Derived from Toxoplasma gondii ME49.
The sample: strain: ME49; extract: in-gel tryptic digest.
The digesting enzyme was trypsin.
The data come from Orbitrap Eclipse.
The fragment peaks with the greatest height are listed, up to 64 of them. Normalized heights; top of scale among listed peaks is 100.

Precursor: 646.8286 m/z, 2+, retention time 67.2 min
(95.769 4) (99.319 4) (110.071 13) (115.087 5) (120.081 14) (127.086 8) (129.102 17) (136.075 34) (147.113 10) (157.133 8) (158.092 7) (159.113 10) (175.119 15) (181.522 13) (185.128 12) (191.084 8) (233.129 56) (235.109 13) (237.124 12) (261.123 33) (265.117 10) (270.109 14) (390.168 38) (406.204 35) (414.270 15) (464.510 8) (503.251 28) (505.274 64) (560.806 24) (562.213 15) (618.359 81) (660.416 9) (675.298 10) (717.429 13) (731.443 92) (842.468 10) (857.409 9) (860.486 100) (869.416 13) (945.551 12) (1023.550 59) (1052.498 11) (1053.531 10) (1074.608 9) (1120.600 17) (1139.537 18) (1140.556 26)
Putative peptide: GDPYELIVSGSR
Match confidence: very high
Elemental formula: C56H89N15O20 | Calculated monoisotopic mass: 1291.6408 Da | Error: +1.4 ppm | Share of listed intensity explained: 70% | Bond coverage: 8 of 11 | Taxon: Toxoplasma gondii | Measured neutral mass: 1291.643 Da | Residues the ladder does not order: G1-D2, S9-S11
What each peak is: y8 at 860.486 | y7 at 731.443 | y6 at 618.359 | y5 at 505.274 | y9 at 1023.550 | int. PY-CO at 233.129 | int. PYE at 390.168 | y4 at 406.204 | immonium Y at 136.075 | int. PY at 261.123 | int. PYEL at 503.251 | y10++ at 560.806 | y10 at 1120.600 | y1 at 175.119 | b5 at 562.213 | b3 at 270.109 | y8-H2O at 842.468 | b6 at 675.298 | y1-NH3 at 158.092